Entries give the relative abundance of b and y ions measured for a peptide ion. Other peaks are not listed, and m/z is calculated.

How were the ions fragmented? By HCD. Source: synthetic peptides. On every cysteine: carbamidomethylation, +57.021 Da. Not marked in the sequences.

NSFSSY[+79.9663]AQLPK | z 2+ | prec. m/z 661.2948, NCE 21
147.113 50 y1
202.082 220 b2
244.166 400 y2
349.151 380 b3
357.250 100 y3
436.183 120 b4
485.308 40 y4
487.223 70 y8++
556.345 100 y5
560.757 470 y9++
604.273 180 y10++
766.244 10 b6
799.375 150 y6
886.407 340 y7
965.340 50 b8
973.439 999 y8
1078.424 150 b9
1120.507 250 y9

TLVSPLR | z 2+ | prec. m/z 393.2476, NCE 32
175.119 180 y1
215.139 290 b2
288.203 10 y2
385.256 130 y3
472.288 440 y4
571.356 999 y5
684.440 40 y6

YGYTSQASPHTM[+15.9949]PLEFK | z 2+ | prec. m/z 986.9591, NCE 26
147.113 80 y1
221.092 20 b2
294.181 450 y2
384.155 130 b3
423.224 130 y3
485.203 130 b4
572.235 30 b5
633.361 659 y5
700.294 130 b6
701.345 30 y12++
744.861 220 y13++
771.331 200 b7
780.396 130 y6
795.385 410 y14++
840.372 390 b15++
858.363 250 b8
876.917 280 y15++
881.444 180 y7
905.427 150 y16++
913.906 140 b16++
1018.503 140 y8
1092.474 140 b10
1115.555 999 y9
1193.522 130 b11
1202.587 609 y10
1273.625 470 y11
1340.558 360 b12
1401.683 160 y12
1488.715 210 y13
1550.694 110 b14
1589.763 30 y14
1679.737 260 b15

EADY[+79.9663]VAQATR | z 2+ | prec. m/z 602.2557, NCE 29
175.119 110 y1
201.087 70 b2
276.167 170 y2
316.114 30 b3
347.204 400 y3
475.262 400 y4
502.216 160 y8++
537.734 50 y9++
546.299 999 y5
559.144 50 b4
645.368 509 y6
658.212 30 b5
729.249 10 b6
888.398 190 y7
1003.424 290 y8

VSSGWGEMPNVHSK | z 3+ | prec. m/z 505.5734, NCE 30
147.113 70 y1
187.108 210 b2
234.145 120 y2
341.188 250 y6++
371.204 220 y3
406.708 50 y7++
470.272 70 y4
499.740 90 y9++
574.262 20 b6
592.779 110 y10++
621.290 100 y11++
664.806 150 y12++
681.368 999 y6
703.305 70 b7
708.322 220 y13++
812.408 270 y7
941.451 110 y8
998.472 440 y9
1184.552 20 y10
1241.573 20 y11

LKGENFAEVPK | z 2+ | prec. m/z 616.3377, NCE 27
147.113 40 y1
242.186 310 b2
244.166 829 y2
299.208 20 b3
343.234 130 y3
428.250 40 b4
445.224 10 b8++
472.277 30 y4
542.293 20 b5
543.314 60 y5
559.796 569 y10++
689.362 30 b6
690.382 50 y6
760.399 30 b7
804.425 100 y7
889.441 120 b8
933.468 50 y8
988.510 380 b9
990.489 999 y9
1118.584 20 y10

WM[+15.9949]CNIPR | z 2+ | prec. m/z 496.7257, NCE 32
175.119 100 y1
272.172 490 y2
334.122 90 b2
385.256 110 y3
403.686 30 y6++
494.153 20 b3
499.299 230 y4
608.196 10 b4
659.329 999 y5
806.365 440 y6

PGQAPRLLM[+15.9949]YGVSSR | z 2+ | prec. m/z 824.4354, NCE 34
155.081 120 b2
175.119 759 y1
262.151 180 y2
283.140 999 b3
349.183 150 y3
354.177 480 b4
448.251 50 y4
490.771 90 b9++
505.273 190 y5
600.813 90 b11++
607.331 290 b6
647.850 110 y11++
668.336 220 y6
693.864 50 b13++
720.415 70 b7
775.909 100 y14++
833.499 140 b8
980.535 50 b9
1041.540 50 y9
1143.598 40 b10
1200.619 40 b11
1294.694 70 y11
1299.688 40 b12

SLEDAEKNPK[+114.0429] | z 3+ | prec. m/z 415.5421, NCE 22
179.608 130 y2++
201.123 999 b2
236.629 30 y3++
261.156 160 y1
300.677 20 y4++
330.166 110 b3
358.208 949 y2
365.198 40 y5++
387.187 20 b7++
400.717 170 y6++
444.209 70 b8++
445.193 30 b4
458.230 310 y7++
472.251 140 y3
492.735 10 b9++
516.230 40 b5
522.751 829 y8++
579.293 90 y9++
600.346 250 y4
645.273 50 b6
729.389 160 y5
773.368 50 b7
800.426 140 y6
887.411 60 b8
915.453 40 y7

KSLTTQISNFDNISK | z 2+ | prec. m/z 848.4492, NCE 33
147.113 280 y1
216.134 270 b2
234.145 999 y2
329.218 190 b3
347.229 210 y3
430.266 150 b4
461.272 480 y4
531.314 90 b5
560.803 30 b10++
576.299 220 y5
618.317 40 b11++
659.372 240 b6
675.338 80 b12++
723.367 190 y6
731.880 50 b13++
772.456 370 b7
775.396 40 b14++
837.410 220 y7
859.488 120 b8
924.442 829 y8
973.531 140 b9
1037.526 500 y9
1120.600 80 b10
1165.585 220 y10
1235.627 240 b11
1266.632 410 y11
1349.670 350 b12
1367.680 330 y12
1462.754 120 b13
1480.764 120 y13
1549.786 50 b14
1567.796 170 y14

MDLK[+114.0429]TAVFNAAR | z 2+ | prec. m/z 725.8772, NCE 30
175.119 50 y1
246.156 30 y2
247.075 170 b2
317.193 40 y3
360.159 60 b3
431.236 90 y4
546.301 170 y9++
578.305 300 y5
602.297 120 b4
602.844 180 y10++
660.357 60 y11++
677.373 220 y6
703.344 50 b5
748.410 430 y7
774.381 40 b6
849.458 999 y8
873.450 30 b7
1020.518 10 b8
1091.596 170 y9
1204.680 30 y10
1319.707 20 y11

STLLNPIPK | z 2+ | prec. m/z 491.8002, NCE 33
147.113 130 y1
189.087 360 b2
244.166 999 y2
302.171 120 b3
341.218 120 y6++
357.250 30 y3
415.255 30 b4
454.302 290 y4
529.298 20 b5
568.345 380 y5
626.351 60 b6
681.429 450 y6
794.513 539 y7
895.561 20 y8

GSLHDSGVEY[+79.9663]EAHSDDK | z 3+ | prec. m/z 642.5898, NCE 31
147.113 340 y1
262.140 999 y2
301.132 60 y5++
336.651 80 y6++
377.167 70 y3
395.204 220 b4
464.199 370 y4
510.231 240 b5
522.687 140 y8++
587.208 170 y9++
597.263 60 b6
601.258 270 y5
654.284 290 b7
665.253 60 y11++
672.295 350 y6
708.769 210 y12++
731.785 50 b13++
753.353 330 b8
766.283 220 y13++
801.337 170 y7
832.815 500 b15++
834.812 350 y14++
882.395 320 b9
890.328 290 b16++
1044.367 280 y8
1173.410 160 y9
1325.505 60 b12

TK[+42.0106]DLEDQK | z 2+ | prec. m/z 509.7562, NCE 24
147.113 90 y1
272.160 470 b2
275.171 210 y2
387.187 170 b3
390.198 70 y3
459.232 150 y7++
500.271 130 b4
519.241 100 y4
629.314 50 b5
632.325 140 y5
744.341 120 b6
747.352 999 y6
872.400 20 b7
917.457 70 y7